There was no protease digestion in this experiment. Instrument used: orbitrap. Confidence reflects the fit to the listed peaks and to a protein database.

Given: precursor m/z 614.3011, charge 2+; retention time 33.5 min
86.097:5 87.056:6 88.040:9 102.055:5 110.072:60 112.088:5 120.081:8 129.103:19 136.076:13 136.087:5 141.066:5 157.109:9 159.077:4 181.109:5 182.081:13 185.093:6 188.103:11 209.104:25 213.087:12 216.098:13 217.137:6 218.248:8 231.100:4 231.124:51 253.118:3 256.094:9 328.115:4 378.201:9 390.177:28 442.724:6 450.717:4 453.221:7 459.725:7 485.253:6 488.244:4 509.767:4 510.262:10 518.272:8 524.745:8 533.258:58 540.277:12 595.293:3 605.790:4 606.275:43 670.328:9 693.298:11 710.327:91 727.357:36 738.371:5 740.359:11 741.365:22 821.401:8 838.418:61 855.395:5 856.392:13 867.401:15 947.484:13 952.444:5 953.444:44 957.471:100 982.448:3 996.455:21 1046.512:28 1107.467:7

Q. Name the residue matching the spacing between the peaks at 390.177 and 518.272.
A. The spacing of 128.095 matches lysine (K), whose residue mass is 128.095.

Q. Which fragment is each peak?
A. y1 +Y (182.08), y2 +A (253.12), y3 +H (390.18), y4 +K (518.27), b4 (595.29), b5 +D (710.33), b6 +K (838.42), b7 2+ +H (488.24), b8 +A (1046.51), b5-NH3 (693.30), b6-NH3 (821.40), b7-H2O (957.47), precursor-NH3 2+ (605.79), internal-HA-CO (181.11), internal-HA (209.10), imm(D) (88.04), imm(H) (110.07), imm(R-NH3) (112.09), imm(F) (120.08), imm(Y) (136.08)

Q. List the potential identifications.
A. RQYFDKHAY, very high

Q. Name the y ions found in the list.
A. y1, y2, y3 and y4.

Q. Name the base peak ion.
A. The ion b7-H2O accounts for m/z 957.471: the first 7 residues (RQYFDKH), charge 1+ after loss of water.

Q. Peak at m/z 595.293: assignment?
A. The ion observed at m/z 595.293 is b4. It represents the first 4 residues (RQYF), charge 1+.